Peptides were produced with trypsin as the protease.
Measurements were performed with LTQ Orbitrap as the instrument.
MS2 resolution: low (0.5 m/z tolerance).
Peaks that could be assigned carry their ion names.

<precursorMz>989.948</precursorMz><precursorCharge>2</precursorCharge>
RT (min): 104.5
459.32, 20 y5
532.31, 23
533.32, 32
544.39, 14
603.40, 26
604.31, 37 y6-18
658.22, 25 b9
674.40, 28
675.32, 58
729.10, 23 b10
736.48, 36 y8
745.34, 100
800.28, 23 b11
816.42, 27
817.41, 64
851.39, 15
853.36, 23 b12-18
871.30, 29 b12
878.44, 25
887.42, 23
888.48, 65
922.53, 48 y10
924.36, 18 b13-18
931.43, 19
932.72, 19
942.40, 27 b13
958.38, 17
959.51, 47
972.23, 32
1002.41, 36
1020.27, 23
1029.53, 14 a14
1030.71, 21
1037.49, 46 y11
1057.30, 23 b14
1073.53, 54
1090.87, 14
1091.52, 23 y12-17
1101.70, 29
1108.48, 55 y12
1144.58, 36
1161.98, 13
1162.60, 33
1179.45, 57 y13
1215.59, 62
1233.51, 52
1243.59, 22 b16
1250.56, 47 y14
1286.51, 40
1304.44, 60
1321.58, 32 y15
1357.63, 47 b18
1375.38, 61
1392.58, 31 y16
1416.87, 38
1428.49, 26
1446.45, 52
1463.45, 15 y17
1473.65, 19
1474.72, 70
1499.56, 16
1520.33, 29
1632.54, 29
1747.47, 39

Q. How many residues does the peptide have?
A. Number of residues: 24.

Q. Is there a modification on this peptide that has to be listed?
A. None to report.

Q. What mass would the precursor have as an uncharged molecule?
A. The neutral mass is 1977.881 Da, from (m/z − 1.00728) × 2.

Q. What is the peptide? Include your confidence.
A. GGDSGAAAAAAAADGEGGYGGLGR - high, 99%

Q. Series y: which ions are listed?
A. y5, y8, y10, y11, y12, y13, y14, y15, y16 and y17.

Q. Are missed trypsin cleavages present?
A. No missed sites.

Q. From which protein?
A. Major ampullate spidroin 3B variant 3 (MaSp3B3, A0A8X6WIM3), residues 1454 to 1477.

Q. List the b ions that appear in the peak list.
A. b9, b10, b11, b12, b13, b14, b16 and b18.